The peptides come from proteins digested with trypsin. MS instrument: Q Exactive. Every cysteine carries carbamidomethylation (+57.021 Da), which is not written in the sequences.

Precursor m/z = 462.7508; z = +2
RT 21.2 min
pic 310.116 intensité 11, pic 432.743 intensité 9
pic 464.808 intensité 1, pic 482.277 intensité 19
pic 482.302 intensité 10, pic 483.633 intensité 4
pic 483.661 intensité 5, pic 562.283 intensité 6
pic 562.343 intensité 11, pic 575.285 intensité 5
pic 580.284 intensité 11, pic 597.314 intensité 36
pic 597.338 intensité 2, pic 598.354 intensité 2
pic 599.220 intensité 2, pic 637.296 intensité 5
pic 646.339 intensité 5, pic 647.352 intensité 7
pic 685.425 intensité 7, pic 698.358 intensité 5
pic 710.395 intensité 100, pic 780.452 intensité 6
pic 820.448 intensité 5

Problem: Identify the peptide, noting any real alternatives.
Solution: DVLDGHLR (very high)

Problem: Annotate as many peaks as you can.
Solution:
| m/z | ion |
|---|---|
| 310.116 | int DGH |
| 482.277 | y4 |
| 580.284 | y5-NH3 |
| 597.314 | y5 |
| 637.296 | b6 |
| 710.395 | y6 |

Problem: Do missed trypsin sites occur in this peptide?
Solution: None.

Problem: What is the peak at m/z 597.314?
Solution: The m/z 597.314 peak is y5, meaning the last 5 residues (DGHLR), charge 1+.

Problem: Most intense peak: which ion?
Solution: m/z 710.395, ion y6, the last 6 residues (LDGHLR), charge 1+.